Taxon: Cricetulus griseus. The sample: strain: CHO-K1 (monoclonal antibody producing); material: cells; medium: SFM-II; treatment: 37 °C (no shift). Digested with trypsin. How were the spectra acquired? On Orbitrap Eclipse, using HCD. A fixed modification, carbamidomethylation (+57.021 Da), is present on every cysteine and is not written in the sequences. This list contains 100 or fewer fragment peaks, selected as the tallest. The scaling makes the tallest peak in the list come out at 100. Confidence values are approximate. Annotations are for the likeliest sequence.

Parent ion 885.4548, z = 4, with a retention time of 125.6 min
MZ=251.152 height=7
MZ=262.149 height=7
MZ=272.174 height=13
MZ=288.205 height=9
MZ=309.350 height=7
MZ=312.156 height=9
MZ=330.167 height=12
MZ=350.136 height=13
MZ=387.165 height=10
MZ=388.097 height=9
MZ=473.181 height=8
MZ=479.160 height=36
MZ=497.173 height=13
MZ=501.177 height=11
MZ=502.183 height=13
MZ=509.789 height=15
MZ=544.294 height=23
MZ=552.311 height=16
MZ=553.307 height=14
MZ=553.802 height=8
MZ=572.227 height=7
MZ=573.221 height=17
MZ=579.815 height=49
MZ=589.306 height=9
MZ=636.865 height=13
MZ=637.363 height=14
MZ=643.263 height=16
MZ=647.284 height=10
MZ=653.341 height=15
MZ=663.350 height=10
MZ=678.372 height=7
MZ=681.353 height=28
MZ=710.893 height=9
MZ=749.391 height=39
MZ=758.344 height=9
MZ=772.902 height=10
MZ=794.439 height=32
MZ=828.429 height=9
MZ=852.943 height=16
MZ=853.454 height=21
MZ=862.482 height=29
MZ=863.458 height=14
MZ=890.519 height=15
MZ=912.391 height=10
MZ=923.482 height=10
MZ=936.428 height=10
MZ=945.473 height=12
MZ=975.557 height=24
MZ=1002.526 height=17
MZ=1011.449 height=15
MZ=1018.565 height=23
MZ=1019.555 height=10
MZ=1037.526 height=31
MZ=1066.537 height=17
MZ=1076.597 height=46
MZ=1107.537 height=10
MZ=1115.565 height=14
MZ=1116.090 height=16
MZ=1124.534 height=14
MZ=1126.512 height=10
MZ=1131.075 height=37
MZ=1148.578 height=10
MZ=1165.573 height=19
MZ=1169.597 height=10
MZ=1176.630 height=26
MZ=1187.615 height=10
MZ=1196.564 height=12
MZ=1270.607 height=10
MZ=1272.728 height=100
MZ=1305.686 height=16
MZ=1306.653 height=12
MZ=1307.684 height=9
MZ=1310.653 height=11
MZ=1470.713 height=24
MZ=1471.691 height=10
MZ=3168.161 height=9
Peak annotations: 1131.075 b20^2+ | 794.439 y6 | 1037.526 y8 | 681.353 y5 | 1165.573 y9 | 1066.537 b19^2+ | 552.311 y4 | 330.167 b3 | 945.473 b17^2+ | 1148.578 y9-NH3 | 1107.537 y18^2+ | 923.482 y7 | 663.350 b12^2+ | 1187.615 b21^2+ | 1307.684 b12-H2O | 312.156 b3-H2O | 288.205 y2
Possible peptides: {"ESLLKPATEINEPTTHQLEEIQNEIETYLR": "90%"}
Formula: C154H248N40O55; Theoretical neutral mass: 3537.7839 Da; Precursor error: +1.8 ppm; Intensity explained: 22%; Protein's organism: Cricetulus griseus; Observed mass: 3537.790 Da; Order not fixed by the main ion series: E1-L3, L4-E12, P13-Q17, L18-E19, T27-Y28, L29-R30